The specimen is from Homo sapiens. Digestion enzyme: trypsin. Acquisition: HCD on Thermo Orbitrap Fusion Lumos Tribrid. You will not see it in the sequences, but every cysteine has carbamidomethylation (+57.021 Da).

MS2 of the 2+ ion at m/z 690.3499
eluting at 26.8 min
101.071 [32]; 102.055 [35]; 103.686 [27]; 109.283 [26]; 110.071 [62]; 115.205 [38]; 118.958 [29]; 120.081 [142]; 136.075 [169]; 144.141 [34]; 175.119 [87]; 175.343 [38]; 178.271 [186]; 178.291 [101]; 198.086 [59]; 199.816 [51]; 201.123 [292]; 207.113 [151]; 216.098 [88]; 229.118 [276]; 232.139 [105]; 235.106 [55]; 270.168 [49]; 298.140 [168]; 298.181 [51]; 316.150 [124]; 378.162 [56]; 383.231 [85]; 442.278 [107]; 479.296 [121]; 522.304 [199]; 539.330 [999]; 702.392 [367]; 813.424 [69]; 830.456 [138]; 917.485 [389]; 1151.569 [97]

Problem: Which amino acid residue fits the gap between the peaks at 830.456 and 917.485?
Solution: For a gap of 87.029, the match is serine (S), with residue mass 87.032.

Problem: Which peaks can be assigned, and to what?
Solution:
| m/z | ion |
|---|---|
| 175.119 | y1 +R |
| 232.139 | y2 +G |
| 442.278 | y4 +PL |
| 539.330 | y5 +P |
| 702.392 | y6 +Y |
| 830.456 | y7 +Q |
| 917.485 | y8 +S |
| 229.118 | b2 +VE |
| 316.150 | b3 +S |
| 522.304 | y5-NH3 |
| 813.424 | y7-NH3 |
| 298.140 | b3-H2O |
| 201.123 | a2 |
| 198.086 | int SQ-H2O |
| 207.113 | int SF-CO |
| 216.098 | int SQ |
| 235.106 | int SF |
| 101.071 | Imm-Q |
| 102.055 | Imm-E |
| 120.081 | Imm-F |
| 136.075 | Imm-Y |

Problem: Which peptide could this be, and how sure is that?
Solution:
#1 VESFSQYPPLGR	0.99

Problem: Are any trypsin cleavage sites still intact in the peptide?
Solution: No.